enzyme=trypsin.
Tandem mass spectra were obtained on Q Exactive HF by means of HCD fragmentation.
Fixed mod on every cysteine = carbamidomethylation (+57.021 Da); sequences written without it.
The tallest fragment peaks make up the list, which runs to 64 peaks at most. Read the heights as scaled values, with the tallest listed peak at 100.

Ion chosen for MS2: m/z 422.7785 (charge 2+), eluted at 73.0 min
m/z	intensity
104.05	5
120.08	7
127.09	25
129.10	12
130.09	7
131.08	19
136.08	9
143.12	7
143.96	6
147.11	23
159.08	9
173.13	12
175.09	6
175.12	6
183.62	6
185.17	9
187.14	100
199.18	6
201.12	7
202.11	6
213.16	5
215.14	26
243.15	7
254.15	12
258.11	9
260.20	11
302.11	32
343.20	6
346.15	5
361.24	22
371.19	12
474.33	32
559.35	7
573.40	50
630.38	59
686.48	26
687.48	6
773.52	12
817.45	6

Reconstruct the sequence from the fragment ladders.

The precursor is at m/z 422.7785, its charge is 2+, and its neutral mass is 843.542 Da.

y series | from C-terminus | start H2O + H+ (19.018):
y1 147.11: +128.09 = K
y2 260.20: +113.09 = L/I
y3 361.24: +101.04 = T
y4 474.33: +113.09 = L/I
y5 573.40: +99.07 = V
y6 686.48: +113.08 = L/I
y7 773.52: +87.04 = S
MH+ minus the last y ion: 71.03 = A

Assigned peptide ASIVLTLK, theoretical mass 843.543 Da. The ladders do not distinguish L from I.

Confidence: 0.99
Explained peaks: 573.40 (y(5)); 474.33 (y(4)); 686.48 (y(6)); 147.11 (y(1)); 361.24 (y(3)); 131.08 (a(2)); 773.52 (y(7)); 254.15 (b(3)-H2O); 129.10 (y(1)-H2O); 260.20 (y(2)); 159.08 (b(2)); 130.09 (y(1)-NH3)